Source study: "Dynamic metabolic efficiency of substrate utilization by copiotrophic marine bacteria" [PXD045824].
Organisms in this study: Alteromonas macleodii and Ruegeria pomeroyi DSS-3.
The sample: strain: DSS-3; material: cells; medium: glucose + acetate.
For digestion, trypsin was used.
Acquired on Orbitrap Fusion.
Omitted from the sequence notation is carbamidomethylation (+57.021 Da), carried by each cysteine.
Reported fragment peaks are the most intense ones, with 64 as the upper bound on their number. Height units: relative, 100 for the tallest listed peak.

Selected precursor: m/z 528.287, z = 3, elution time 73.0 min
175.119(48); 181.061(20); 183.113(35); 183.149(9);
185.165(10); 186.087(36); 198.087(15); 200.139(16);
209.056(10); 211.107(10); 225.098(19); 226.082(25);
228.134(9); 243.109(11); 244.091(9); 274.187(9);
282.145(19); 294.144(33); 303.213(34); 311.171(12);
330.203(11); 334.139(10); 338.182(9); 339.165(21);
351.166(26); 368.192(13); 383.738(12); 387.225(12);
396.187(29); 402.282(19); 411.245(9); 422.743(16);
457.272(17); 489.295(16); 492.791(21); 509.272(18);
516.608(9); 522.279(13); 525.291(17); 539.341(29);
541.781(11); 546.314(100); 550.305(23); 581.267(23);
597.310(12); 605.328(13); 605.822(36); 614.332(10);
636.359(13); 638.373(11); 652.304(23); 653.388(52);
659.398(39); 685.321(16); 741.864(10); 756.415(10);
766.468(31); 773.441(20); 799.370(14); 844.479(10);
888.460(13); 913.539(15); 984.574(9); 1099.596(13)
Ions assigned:
303.213  y2 +RK
402.282  y3 +V
539.341  y4 +H
653.388  y5 +N
766.468  y6 +L
383.738  y6 2+
913.539  y7 +F
457.272  y7 2+
984.574  y8 +A
492.791  y8 2+
1099.596  y9 +D
550.305  y9 2+
614.332  y10 2+ +Q
243.109  b2 +QN
636.359  y5-NH3
605.328  y10-H2O 2+
605.822  y10-NH3 2+
225.098  b2-H2O
226.082  b2-NH3
338.182  b3-H2O
339.165  b3-NH3
581.267  b5-H2O
652.304  b6-H2O
799.370  b7-H2O
522.279  precursor-H2O 3+
200.139  internal NL-CO
228.134  internal NL
244.091  internal QD
334.139  internal DAF
Leading candidate: QNLQDAFLNHVRK - near certain, 99%
Intensity explained: 44% | Backbone bonds with an ion: 10 of 12 | Taxon: Ruegeria pomeroyi | Observed mass: 1581.839 Da | Order not fixed by the main ion series: Q1-N2, R12-K13